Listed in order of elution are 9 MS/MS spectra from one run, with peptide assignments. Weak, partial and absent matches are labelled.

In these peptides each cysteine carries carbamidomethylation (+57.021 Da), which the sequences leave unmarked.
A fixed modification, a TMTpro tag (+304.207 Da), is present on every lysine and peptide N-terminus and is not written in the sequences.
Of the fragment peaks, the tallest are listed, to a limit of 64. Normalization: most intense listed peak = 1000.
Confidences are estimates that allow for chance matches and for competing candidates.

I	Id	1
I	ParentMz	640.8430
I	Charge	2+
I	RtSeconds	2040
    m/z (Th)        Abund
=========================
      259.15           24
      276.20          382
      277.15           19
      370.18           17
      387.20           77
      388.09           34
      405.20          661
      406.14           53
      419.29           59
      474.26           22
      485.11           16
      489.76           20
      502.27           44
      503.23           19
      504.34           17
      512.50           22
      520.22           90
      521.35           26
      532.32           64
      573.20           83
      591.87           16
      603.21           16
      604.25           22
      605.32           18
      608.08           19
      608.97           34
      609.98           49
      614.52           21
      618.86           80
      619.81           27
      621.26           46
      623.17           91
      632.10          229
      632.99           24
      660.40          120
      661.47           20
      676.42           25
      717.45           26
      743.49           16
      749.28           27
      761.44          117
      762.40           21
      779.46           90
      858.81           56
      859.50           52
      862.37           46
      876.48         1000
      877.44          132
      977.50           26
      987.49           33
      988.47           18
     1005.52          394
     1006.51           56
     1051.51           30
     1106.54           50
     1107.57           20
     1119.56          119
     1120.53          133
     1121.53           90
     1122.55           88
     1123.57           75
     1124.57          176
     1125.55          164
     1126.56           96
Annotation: 276.20 is y(2) +TR, 405.20 is y(3) +E, 520.22 is y(4) +N(deam), 621.26 is y(5) +T, 749.28 is y(6) +Q, 862.37 is y(7) +L, 419.29 is b(1) +N, 532.32 is b(2) +L, 660.40 is b(3) +Q, 761.44 is b(4) +T, 876.48 is b(5) +N(deam), 1005.52 is b(6) +E, 1106.54 is b(7) +T, 259.15 is y(2)-NH3, 387.20 is y(3)-H2O, 502.27 is y(4)-H2O, 604.25 is y(5)-NH3, 859.50 is b(5)-NH3, 987.49 is b(6)-H2O, 977.50 is a(6), 632.10 is prec-H2O++, 406.14 is y(3) 13C, 521.35 is y(4) 13C, 661.47 is b(3) 13C, 762.40 is b(4) 13C, 877.44 is b(5) 13C, 1006.51 is b(6) 13C, 1107.57 is b(7) 13C
Matches:
* NLQTN(deam)ETR [0.99]
PTMs: deamidation on N5 | Intensity explained: 68% | From protein: Receptor-type tyrosine-protein phosphatase N2 (Ptprn2, Q63475)

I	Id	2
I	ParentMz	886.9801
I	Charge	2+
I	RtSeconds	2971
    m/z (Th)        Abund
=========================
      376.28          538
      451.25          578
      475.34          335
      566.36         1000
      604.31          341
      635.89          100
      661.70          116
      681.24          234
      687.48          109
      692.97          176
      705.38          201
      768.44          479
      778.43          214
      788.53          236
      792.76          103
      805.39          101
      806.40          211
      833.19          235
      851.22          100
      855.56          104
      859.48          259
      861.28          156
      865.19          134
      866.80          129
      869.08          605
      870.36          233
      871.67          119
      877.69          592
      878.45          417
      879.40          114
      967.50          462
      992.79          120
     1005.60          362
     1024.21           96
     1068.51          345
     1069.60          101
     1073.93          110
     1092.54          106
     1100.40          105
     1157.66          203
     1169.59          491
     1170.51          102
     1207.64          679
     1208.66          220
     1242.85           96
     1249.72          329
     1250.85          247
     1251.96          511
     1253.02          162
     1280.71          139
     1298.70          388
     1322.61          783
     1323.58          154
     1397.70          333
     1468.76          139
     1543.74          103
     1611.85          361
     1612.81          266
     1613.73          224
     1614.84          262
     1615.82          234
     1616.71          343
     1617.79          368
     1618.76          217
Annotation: 451.25 is y(1) +K, 566.36 is y(2) +N(deam), 681.24 is y(3) +D, 768.44 is y(4) +S, 967.50 is y(6) +AQ, 1068.51 is y(7) +T, 1169.59 is y(8) +T, 1298.70 is y(9) +E, 1397.70 is y(10) +V, 376.28 is b(1) +A, 475.34 is b(2) +V, 604.31 is b(3) +E, 705.38 is b(4) +T, 806.40 is b(5) +T, 1005.60 is b(7) +AQ, 1092.54 is b(8) +S, 1207.64 is b(9) +D, 1322.61 is b(10) +N(deam), 1280.71 is y(9)-H2O, 687.48 is b(4)-H2O, 788.53 is b(5)-H2O, 859.48 is b(6)-H2O, 778.43 is a(5), 1069.60 is y(7) 13C, 1170.51 is y(8) 13C, 1208.66 is b(9) 13C, 1323.58 is b(10) 13C
Matches:
* AVETTAQSDN(deam)K [0.99]
PTMs: deamidation on N10 | Intensity explained: 54% | From protein: V-type proton ATPase catalytic subunit A (Atp6v1a, A0A1W2Q641)

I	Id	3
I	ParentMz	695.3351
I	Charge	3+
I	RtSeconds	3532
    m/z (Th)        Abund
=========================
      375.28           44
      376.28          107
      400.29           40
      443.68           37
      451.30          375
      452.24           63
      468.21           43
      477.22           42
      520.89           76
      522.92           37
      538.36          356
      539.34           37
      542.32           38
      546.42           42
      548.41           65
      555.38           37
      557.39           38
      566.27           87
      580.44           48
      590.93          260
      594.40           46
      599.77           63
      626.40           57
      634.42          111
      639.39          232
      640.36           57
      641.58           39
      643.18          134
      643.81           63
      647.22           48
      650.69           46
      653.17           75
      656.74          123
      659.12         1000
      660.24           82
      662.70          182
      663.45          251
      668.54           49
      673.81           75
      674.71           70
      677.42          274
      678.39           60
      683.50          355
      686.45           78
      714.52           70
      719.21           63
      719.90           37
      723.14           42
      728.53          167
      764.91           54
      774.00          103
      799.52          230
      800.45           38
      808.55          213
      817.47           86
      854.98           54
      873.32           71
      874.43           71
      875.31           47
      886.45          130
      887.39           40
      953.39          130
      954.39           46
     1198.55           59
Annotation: none
Matches: none found

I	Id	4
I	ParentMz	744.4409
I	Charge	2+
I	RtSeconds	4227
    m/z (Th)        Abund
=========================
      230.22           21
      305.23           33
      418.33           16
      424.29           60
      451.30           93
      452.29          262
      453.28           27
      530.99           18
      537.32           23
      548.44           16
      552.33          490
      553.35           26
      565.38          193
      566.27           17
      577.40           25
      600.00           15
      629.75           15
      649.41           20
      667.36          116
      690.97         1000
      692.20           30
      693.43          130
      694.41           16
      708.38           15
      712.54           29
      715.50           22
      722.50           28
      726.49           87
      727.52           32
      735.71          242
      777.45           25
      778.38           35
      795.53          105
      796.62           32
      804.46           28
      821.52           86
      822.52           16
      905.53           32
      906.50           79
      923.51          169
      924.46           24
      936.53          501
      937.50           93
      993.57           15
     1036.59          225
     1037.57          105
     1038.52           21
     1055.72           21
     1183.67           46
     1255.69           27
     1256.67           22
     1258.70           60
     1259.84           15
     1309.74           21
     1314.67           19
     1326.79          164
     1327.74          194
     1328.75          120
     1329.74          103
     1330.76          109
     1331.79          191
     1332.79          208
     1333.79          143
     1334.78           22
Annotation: 451.30 is y(1) +K, 552.33 is y(2) +T, 667.36 is y(3) +D, 795.53 is y(4) +Q, 923.51 is y(5) +Q, 1036.59 is y(6) +I, 452.29 is b(1) +F, 565.38 is b(2) +I, 693.43 is b(3) +Q, 821.52 is b(4) +Q, 936.53 is b(5) +D, 1037.57 is b(6) +T, 649.41 is y(3)-H2O, 777.45 is y(4)-H2O, 778.38 is y(4)-NH3, 905.53 is y(5)-H2O, 906.50 is y(5)-NH3, 804.46 is b(4)-NH3, 424.29 is a(1), 537.32 is a(2), 735.71 is prec-H2O++, 453.28 is b(1) 13C, 553.35 is y(2) 13C, 566.27 is b(2) 13C, 694.41 is b(3) 13C, 796.62 is y(4) 13C, 822.52 is b(4) 13C, 924.46 is y(5) 13C, 937.50 is b(5) 13C, 1038.52 is b(6) 13C
Matches:
* FIQQDTK [0.99]
PTMs: only the fixed ones | Intensity explained: 53% | Termini: one end was not made by the enzyme

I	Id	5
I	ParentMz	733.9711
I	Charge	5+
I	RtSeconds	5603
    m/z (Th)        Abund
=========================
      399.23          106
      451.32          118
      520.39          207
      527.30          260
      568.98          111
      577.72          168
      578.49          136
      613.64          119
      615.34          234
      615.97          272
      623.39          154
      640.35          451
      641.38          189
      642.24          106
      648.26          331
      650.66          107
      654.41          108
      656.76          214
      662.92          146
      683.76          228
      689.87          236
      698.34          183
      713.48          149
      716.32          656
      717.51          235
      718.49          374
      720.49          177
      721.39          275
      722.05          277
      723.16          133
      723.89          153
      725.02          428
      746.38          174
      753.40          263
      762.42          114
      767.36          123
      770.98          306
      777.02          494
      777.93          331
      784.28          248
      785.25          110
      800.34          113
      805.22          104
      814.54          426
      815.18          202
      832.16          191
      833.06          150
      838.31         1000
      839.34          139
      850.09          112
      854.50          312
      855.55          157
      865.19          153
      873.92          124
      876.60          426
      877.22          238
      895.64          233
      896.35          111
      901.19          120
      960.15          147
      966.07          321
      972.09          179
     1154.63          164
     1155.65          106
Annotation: 399.23 is y(3) +SHR, 527.30 is y(4) +Q, 640.35 is y(5) +L, 753.40 is y(6) +L, 854.50 is y(7) +T, 520.39 is y(9)++ +GQ, 1154.63 is y(10) +N(deam), 800.34 is y(14)++, 850.09 is y(15)++ +V, 721.39 is b(10)++, 777.02 is b(17)+++, 814.54 is b(18)+++ +L, 838.31 is b(19)+++ +A, 876.60 is b(20)+++ +N(deam), 615.34 is b(3) or b(8)++, 641.38 is y(5) 13C, 855.55 is y(7) 13C, 1155.65 is y(10) 13C
Matches:
* RPGDVWTLPDQCHTVTCLAN(deam)GQTLLQSHR [0.85]
* none of these [0.15]
PTMs: deamidation on N20 | Intensity explained: 37% | From protein: von Willebrand factor (Vwf, F1M957)

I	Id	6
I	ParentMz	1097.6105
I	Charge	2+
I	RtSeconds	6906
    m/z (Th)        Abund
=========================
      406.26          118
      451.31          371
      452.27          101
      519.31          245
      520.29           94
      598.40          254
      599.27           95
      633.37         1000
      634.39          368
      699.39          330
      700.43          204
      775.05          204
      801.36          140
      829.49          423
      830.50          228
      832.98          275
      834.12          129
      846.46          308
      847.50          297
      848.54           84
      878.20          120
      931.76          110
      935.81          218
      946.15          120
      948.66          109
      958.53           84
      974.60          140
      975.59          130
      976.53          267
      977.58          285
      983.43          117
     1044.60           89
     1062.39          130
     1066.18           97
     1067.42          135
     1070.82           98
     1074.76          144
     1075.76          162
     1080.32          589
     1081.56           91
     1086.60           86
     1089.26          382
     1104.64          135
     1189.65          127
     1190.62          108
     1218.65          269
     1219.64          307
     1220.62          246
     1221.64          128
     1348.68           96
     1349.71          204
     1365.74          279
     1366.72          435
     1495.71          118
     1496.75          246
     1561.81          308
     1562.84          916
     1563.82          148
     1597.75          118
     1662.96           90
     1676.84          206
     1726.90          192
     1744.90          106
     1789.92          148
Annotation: 451.31 is y(1) +K, 598.40 is y(2) +F, 699.39 is y(3) +T, 846.46 is y(4) +F, 1104.64 is y(6) +EQ(deam), 1218.65 is y(7) +N, 1365.74 is y(8) +F, 1561.81 is y(10) +PV, 406.26 is b(1) +T, 519.31 is b(2) +L, 633.37 is b(3) +N, 829.49 is b(5) +PV, 976.53 is b(6) +F, 1219.64 is b(8) +NE, 1348.68 is b(9) +Q(deam), 1495.71 is b(10) +F, 1086.60 is y(6)-H2O, 1726.90 is b(12)-NH3, 958.53 is b(6)-H2O or y(5)-NH3, 452.27 is y(1) 13C, 520.29 is b(2) 13C, 599.27 is y(2) 13C, 634.39 is b(3) 13C, 830.50 is b(5) 13C, 1220.62 is b(8) 13C
Matches:
* TLNPVFNEQ(deam)FTFK [0.85]
* TLNPVFN(deam)EQFTFK [0.10]
The site of the modification is ambiguous.
PTMs: deamidation on Q9 | Intensity explained: 45% | From protein: Synaptotagmin-1 (Syt1, P21707)

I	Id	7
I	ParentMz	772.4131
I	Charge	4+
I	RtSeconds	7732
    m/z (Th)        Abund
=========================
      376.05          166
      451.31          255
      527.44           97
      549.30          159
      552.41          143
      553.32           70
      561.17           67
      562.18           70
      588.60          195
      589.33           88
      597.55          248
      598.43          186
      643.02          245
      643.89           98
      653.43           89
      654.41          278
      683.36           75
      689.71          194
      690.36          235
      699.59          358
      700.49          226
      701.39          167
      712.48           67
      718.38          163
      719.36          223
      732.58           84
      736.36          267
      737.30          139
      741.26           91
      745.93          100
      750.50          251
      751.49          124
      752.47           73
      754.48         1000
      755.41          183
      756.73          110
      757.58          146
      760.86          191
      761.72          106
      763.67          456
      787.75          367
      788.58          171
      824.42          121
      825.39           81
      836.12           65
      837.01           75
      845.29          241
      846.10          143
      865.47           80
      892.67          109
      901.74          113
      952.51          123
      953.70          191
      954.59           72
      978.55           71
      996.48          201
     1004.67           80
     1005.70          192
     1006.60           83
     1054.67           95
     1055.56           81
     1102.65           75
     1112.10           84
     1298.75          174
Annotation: 451.31 is y(1) +K, 552.41 is y(2) +T, 653.43 is y(3) +T, 750.50 is y(4) +P, 865.47 is y(5) +D, 978.55 is y(6) +L, 787.75 is y(12)++, 845.29 is y(13)++ +D, 901.74 is y(14)++ +L, 952.51 is b(6), 699.59 is b(10)++, 1054.67 is b(17)++, 836.12 is y(13)-H2O++, 553.32 is y(2) 13C, 751.49 is y(4) 13C
Matches:
* ALFCGVTCALDPDGNLVLDPTTK via the M+1 peak [0.98]
PTMs: only the fixed ones | Intensity explained: 23%

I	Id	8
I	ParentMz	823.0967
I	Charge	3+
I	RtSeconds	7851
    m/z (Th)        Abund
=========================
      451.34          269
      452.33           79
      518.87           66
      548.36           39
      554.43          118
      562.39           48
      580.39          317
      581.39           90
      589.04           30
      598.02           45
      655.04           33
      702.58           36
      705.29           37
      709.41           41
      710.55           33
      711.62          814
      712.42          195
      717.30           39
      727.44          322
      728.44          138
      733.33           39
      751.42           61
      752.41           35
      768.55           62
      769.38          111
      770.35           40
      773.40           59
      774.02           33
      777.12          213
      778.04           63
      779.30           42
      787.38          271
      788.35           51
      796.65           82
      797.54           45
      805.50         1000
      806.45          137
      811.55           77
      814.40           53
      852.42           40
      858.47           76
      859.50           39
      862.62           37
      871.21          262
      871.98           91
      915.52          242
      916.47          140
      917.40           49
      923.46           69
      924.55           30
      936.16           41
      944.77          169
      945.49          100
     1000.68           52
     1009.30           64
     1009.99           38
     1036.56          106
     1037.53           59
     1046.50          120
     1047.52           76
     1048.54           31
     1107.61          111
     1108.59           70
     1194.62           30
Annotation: 451.34 is y(1) +K, 580.39 is y(2) +E, 727.44 is y(3) +F, 858.47 is y(4) +M, 915.52 is y(5) +G, 1046.50 is y(6) +M, 852.42 is b(5), 1036.56 is b(7) +AL, 1107.61 is b(8) +A, 554.43 is b(8)++, 1194.62 is b(9) +S, 711.62 is b(11)++ +NL, 777.12 is b(12)++ +M, 805.50 is b(13)++ +G, 871.21 is b(14)++ +M, 944.77 is b(15)++ +F, 562.39 is y(2)-H2O, 709.41 is y(3)-H2O, 796.65 is b(13)-H2O++, 452.33 is y(1) 13C, 581.39 is y(2) 13C, 728.44 is y(3) 13C, 859.50 is y(4) 13C, 916.47 is y(5) 13C, 1037.53 is b(7) 13C, 1047.52 is y(6) 13C, 1108.59 is b(8) 13C
Matches:
* STETEALASNLMGMFEK [0.99]
PTMs: only the fixed ones | Intensity explained: 69% | From protein: Rab GDP dissociation inhibitor alpha (Gdi1, P50398) | Termini: one end was not made by the enzyme

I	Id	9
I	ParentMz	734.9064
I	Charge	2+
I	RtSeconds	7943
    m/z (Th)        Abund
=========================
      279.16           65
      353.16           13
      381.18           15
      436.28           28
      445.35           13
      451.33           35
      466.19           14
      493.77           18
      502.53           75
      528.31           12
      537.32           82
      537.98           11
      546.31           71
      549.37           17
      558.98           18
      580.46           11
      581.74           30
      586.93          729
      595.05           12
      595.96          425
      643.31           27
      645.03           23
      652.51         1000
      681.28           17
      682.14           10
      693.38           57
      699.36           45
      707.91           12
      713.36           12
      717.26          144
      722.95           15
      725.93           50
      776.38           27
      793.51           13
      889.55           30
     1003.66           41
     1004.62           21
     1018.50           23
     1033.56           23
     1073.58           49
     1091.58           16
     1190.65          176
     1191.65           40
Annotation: 279.16 is y(2) +LF, 776.38 is y(7), 1033.56 is y(10) +LGS, 436.28 is b(1) +M, 549.37 is b(2) +L, 693.38 is b(4) +GS, 889.55 is b(6) +PV, 1091.58 is b(8) +DS, 1190.65 is b(9) +V, 1073.58 is b(8)-H2O, 725.93 is prec-H2O++, 1191.65 is b(9) 13C
Matches:
* MLGSPVDSVLF [0.90]
PTMs: only the fixed ones | Intensity explained: 16% | From protein: Catenin beta-1 (Ctnnb1, Q9WU82) | Termini: one end was not made by the enzyme

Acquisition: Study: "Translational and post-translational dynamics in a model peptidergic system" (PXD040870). The sample comes from Rattus norvegicus. The sample: strain: Sprague Dawley; material: supraoptic nucleus (neuronal cell bodies); group: treatments mixed within TMT plex: control and 48 h water deprivation; fraction: 13. Proteins were cut into peptides with trypsin. Instrument: Orbitrap Fusion Lumos; fragmentation: CID. Fragment masses are of low resolution, good to about 0.5 m/z.